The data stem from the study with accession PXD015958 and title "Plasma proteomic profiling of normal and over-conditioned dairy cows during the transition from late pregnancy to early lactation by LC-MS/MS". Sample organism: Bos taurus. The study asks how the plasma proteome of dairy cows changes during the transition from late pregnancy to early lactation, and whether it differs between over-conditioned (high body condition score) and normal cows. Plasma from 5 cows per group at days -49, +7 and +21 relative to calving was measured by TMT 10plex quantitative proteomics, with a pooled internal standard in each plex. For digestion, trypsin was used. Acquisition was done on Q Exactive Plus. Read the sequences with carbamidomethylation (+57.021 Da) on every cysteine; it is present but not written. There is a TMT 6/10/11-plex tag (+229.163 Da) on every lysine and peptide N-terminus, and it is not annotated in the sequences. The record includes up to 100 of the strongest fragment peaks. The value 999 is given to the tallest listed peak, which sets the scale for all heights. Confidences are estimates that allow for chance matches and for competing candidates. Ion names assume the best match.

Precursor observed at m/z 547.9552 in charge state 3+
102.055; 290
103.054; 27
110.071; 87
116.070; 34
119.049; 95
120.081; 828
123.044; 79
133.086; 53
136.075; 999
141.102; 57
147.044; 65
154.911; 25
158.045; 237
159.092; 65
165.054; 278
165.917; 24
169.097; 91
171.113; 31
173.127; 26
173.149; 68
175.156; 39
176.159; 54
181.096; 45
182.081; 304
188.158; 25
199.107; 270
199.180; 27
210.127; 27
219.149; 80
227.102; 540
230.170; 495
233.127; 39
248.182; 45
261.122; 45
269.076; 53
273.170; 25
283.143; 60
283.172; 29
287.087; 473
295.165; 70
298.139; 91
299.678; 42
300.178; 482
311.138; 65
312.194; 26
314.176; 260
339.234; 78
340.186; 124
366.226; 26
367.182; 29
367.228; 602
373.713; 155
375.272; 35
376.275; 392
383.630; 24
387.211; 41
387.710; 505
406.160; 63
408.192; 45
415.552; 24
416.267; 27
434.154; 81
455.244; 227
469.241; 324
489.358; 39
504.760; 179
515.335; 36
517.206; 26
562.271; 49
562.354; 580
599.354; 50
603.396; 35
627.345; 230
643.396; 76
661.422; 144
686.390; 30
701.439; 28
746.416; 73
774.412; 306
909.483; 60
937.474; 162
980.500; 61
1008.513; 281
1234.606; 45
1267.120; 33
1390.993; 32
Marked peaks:
mz,ion
182.08,y1+ +Y
295.17,y2+ +L
367.23,b1+ +H
627.35,b3+ +PY
314.18,b3++
774.41,b4+ +F
387.71,b4++
937.47,b5+ +Y
469.24,b5++
1008.51,b6+ +A
504.76,b6++
1234.61,b8+ +PE
339.23,a1+
599.35,a3+
746.42,a4+
909.48,a5+
141.10,internal AP-CO
169.10,internal AP
199.11,internal PE-CO
227.10,internal PE
233.13,internal PY-CO
261.12,internal PY
283.14,internal YF-CO
298.14,internal APE
311.14,internal YF
340.19,internal PEL
408.19,internal PYF
102.06,immonium E
110.07,immonium H
120.08,immonium F
136.08,immonium Y
230.17,cleaved tag
Best match: HPYFYAPELLY (secure)
Modified residues: only the fixed ones | Elemental formula: C80[13C]4H113N14[15N]O19 | Calculated mass: 1640.8442 Da | Intensity explained: 61% | Protein match: Albumin (ALB, P02769) | Position in protein: 169-179 | Neutral mass: 1640.844 Da | Residues the ladder does not order: P2-Y3, P7-E8